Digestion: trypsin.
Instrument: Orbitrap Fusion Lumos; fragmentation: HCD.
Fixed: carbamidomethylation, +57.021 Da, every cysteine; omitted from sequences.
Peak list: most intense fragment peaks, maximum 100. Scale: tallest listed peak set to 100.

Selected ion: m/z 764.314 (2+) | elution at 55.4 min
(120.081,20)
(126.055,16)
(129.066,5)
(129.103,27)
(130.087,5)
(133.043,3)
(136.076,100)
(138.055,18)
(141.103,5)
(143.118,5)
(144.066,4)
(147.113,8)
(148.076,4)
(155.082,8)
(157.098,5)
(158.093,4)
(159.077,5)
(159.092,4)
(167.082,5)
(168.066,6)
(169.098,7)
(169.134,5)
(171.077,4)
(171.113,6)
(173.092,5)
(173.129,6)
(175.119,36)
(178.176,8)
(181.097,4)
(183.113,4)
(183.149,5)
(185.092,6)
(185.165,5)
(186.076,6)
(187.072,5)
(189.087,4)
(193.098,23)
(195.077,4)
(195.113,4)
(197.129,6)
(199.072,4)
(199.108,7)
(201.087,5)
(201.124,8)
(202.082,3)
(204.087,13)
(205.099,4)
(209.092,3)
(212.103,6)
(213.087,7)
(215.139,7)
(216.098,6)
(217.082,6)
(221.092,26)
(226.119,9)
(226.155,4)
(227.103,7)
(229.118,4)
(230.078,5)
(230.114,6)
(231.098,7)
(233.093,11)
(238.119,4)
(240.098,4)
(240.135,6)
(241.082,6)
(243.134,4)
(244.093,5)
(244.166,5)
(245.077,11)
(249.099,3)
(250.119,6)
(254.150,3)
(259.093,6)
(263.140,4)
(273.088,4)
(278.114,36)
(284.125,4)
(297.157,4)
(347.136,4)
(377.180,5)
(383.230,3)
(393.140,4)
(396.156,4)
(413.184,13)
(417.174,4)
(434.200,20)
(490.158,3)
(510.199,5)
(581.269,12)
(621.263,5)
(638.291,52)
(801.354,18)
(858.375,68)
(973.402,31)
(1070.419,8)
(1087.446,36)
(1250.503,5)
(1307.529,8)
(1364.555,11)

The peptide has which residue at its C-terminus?
Arginine (R).

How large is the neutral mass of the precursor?
The m/z less the proton mass (1.00728), all multiplied by 2, is 1526.613 Da.

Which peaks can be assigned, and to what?
120.081 = Imm-F, 136.076 = Imm-Y, 158.093 = y1-NH3, 175.119 = y1, 193.098 = a2, 202.082 = internal-ND-CO, 205.099 = internal-GF, 221.092 = b2, 230.078 = internal-ND, 250.119 = a3, 278.114 = b3, 377.180 = y3, 393.140 = internal-YND, 417.174 = y4-NH3, 434.200 = y4, 581.269 = y5, 621.263 = y6-NH3, 638.291 = y6, 801.354 = y7, 858.375 = y8, 973.402 = y9, 1070.419 = y10-NH3, 1087.446 = y10, 1250.503 = y11, 1307.529 = y12, 1364.555 = y13

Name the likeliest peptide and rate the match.
YGGYNDGYGFGSDR, near certain, 99%

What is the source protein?
Heterogeneous nuclear ribonucleoprotein H2 (HNRNPH2, P55795, Homo sapiens), residues 246 to 259; the same sequence is also encoded elsewhere (other genes: 2).

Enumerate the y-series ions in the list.
y1, y3, y4, y5, y6, y7, y8, y9, y10, y11, y12 and y13.